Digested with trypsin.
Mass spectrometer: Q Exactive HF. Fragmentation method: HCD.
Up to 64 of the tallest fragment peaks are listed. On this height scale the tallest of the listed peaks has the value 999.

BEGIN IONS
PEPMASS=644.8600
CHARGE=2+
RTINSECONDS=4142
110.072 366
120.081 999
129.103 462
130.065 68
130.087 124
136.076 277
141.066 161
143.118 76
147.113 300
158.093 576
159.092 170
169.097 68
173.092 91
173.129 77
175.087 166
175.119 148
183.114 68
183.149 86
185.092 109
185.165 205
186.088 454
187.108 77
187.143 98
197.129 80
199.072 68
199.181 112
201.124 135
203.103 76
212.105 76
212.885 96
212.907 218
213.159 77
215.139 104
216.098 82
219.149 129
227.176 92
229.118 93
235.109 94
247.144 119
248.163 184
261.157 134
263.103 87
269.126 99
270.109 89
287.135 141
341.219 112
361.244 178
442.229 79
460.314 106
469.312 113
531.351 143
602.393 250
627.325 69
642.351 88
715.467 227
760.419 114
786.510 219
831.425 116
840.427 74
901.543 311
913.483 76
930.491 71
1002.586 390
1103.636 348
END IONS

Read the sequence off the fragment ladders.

The 2+ precursor at m/z 644.8600 corresponds to a neutral mass of 1287.705 Da.

y ladder (C-terminus first), start = water + proton (19.018):
y1 147.113: +128.095 = K
y2 248.163: +101.050 = T
y3 361.244: +113.081 = L/I
y4 460.314: +99.070 = V
y5 531.351: +71.037 = A
y6 602.393: +71.042 = A
y7 715.467: +113.074 = L/I
y8 786.510: +71.043 = A
y9 901.543: +115.033 = D
y10 1002.586: +101.043 = T
y11 1103.636: +101.050 = T
Difference between MH+ and the last y ion: 185.08 = a mass that would fit A + N, or G + Q

b ions: N-terminus first, starting mass one proton (1.007):
b2 186.088: +185.081 = a mass that would fit A + N, or G + Q
b3 287.135: +101.047 = T

Reading, N- to C-terminus: [185.081]TTDALAAVLTK (unresolved stretches are given as masses). Any L could be I.

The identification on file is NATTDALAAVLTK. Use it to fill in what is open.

- NA: calculated 185.080, observed 185.081
Calculated mass 1287.703 Da; observed 1287.705 Da.

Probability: 0.99
Peak annotations:
  158.093 a2
  129.103 y1-H2O
  186.088 b2
  1002.586 y10
  1103.636 y11
  901.543 y9
  147.113 y1
  602.393 y6
  715.467 y7
  786.510 y8
  248.163 y2
  361.244 y3
  531.351 y5
  287.135 b3
  130.087 y1-NH3
  460.314 y4
  269.126 b3-H2O
  270.109 b3-NH3